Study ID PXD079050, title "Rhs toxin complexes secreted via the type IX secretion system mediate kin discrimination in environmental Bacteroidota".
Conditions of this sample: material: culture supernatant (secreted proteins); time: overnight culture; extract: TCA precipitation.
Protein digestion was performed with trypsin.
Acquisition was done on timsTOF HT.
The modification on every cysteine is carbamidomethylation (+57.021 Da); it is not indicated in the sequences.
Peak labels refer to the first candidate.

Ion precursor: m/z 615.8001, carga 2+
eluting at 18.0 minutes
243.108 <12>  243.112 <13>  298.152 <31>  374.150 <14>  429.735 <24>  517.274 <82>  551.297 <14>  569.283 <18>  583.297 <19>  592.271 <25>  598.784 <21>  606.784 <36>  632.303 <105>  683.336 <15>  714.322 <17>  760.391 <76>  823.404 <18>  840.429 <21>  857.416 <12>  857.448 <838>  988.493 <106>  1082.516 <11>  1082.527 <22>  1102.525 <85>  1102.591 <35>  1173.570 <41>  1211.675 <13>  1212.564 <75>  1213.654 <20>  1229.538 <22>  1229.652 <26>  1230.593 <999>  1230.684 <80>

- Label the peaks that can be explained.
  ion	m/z
y4	517.274
y5 +D	632.303
y6 +K	760.391
y7 +P	857.448
y8 +M	988.493
y9 +N	1102.525
y10 +A	1173.570
b3 +GAN	243.108
b4 +M	374.150
b7 +PKD	714.322
y7-NH3	840.429
prec-H2O++	606.784
prec	1230.593
internal-PKDNVE	683.336

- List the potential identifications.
  1. GANMPKDNVER - firm